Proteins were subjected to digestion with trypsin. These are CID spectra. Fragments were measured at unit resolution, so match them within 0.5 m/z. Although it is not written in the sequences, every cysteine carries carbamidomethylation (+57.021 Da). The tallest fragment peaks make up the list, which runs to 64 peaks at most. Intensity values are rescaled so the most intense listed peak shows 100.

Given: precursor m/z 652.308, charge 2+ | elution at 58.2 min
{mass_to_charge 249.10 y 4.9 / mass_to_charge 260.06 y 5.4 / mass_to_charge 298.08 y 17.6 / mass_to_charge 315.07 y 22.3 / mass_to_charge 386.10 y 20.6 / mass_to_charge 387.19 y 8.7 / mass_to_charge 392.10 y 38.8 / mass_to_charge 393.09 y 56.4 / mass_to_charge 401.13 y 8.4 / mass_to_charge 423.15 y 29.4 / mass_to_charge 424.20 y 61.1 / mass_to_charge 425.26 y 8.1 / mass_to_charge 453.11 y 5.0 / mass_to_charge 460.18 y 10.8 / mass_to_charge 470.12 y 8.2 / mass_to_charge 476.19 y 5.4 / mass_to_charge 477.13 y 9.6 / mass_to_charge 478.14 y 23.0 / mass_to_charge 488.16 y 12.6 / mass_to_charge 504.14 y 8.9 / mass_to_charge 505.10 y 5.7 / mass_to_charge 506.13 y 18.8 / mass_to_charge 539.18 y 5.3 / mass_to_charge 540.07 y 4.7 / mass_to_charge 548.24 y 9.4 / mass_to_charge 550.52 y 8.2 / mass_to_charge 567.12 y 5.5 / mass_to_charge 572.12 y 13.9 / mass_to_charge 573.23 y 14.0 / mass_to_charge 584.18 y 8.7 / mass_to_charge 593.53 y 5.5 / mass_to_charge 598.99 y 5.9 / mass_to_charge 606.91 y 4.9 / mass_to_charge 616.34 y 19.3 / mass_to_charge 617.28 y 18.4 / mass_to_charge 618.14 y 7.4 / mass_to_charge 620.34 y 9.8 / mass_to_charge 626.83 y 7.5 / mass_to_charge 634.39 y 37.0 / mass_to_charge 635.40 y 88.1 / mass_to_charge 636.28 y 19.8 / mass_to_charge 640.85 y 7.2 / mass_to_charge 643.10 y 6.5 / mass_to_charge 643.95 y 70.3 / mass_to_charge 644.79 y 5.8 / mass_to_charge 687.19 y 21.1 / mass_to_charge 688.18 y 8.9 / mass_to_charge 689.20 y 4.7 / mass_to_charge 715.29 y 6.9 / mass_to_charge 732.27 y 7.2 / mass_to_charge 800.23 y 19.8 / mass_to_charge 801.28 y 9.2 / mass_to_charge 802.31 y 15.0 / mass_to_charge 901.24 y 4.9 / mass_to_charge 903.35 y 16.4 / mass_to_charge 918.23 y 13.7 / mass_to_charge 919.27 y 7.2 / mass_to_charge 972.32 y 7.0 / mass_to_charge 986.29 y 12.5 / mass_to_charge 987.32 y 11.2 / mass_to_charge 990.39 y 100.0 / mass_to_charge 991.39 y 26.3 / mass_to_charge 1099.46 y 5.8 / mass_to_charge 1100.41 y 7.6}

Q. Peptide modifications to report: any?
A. Yes, namely oxidation on M2.

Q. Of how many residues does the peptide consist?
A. It has 11 residues.

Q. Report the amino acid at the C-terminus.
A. Arginine, symbol R.

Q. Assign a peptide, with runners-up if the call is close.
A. GM(ox)LWIDGEPNR
ID confidence: almost certain

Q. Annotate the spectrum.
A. 386.10 is y3, 476.19 is a4, 504.14 is b4, 572.12 is y5, 643.10 is precursor-H2O²⁺, 687.19 is y6, 688.18 is y6 iso1, 732.27 is b6, 800.23 is y7, 801.28 is y7 iso1, 901.24 is b8-NH3, 918.23 is b8, 919.27 is b8 iso1, 986.29 is y8, 1099.46 is y9